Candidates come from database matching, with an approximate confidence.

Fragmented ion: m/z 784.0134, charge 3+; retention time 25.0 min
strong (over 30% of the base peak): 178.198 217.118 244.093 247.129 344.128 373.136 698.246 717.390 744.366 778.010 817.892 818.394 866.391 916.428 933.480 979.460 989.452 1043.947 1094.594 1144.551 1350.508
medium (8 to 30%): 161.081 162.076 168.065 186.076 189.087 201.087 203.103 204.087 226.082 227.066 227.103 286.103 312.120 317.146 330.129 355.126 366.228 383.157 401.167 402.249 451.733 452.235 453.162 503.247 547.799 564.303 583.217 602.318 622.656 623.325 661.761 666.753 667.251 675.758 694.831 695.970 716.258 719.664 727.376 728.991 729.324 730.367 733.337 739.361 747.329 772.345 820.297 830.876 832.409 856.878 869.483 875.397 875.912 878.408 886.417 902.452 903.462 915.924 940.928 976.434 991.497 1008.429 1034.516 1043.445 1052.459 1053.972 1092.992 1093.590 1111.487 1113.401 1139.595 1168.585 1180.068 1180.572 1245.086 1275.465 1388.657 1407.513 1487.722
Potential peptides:
* QDEPMDPEDKSVTEKSSEAVE (prob. 90%)
Calculated mass: 2349.0166 Da
Error: +0.8 ppm
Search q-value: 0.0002
Protein's organism: Physcomitrium patens
Order not shown by the fragments: P7-V12, E14-A19, V20-E21
Peak annotations:
226.082 → b2-18
227.066 → b2-17
244.093 → b2
247.129 → y2
344.128 → internal-PMD
355.126 → b3-18
373.136 → b3
453.162 → b4-17
583.217 → b5-18
698.246 → b6-18
716.258 → b6
778.010 → precursor-18^3+
817.892 → y15^2+
818.394 → y15^2+ isotope
856.878 → b15-17^2+
875.397 → y16^2+
878.408 → y8
940.928 → y17^2+
979.460 → y9
989.452 → y18^2+
1008.429 → b18-17^2+
1043.445 → b19-18^2+
1043.947 → b19-17^2+
1052.459 → b19^2+
1053.972 → y19^2+
1092.992 → b20-18^2+
1111.487 → y20^2+

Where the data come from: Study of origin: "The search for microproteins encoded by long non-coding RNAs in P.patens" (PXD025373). Source species: Physcomitrium patens. Sample conditions: material: gametophore; extract: endogenous peptides. Prep note: protease digestion skipped. The mass spectrometer used was Q Exactive HF, with HCD as the fragmentation method.